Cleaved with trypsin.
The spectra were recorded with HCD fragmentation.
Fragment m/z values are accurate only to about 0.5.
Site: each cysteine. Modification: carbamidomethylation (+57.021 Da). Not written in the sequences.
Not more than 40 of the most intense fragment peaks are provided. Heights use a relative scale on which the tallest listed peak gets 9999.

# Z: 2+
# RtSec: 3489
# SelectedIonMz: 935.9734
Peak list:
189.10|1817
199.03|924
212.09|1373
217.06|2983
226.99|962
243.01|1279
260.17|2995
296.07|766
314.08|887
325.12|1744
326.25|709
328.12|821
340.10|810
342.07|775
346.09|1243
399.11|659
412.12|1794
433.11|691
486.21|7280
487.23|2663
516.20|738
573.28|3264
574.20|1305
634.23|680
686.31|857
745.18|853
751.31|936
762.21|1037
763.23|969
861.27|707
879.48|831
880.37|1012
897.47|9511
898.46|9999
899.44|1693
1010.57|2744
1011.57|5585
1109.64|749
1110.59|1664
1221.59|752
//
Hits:
1. SEESSNQVLPNLSPELK (99%)
Elemental formula: C79H131N21O31; Mass error: +0.1 ppm; Explained intensity: 57%; Cleavages seen: 11 of 16; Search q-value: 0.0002
Identified fragments: 897.47 y8+ | 486.21 y4+ | 573.28 y5+ | 260.17 y2+ | 217.06 b2+ | 1010.57 y9+ | 487.23 y4+ M+1 | 189.10 a2+ | 574.20 y5+ M+1 | 346.09 b3+ | 762.21 b7+ | 880.37 y8-NH3+ | 199.03 b2-H2O+ | 686.31 y6+ | 745.18 b7-NH3+ | 879.48 y8-H2O+ | 328.12 b3-H2O+ | 1109.64 y10+ | 861.27 b8+ | 433.11 b4+ | 634.23 b6+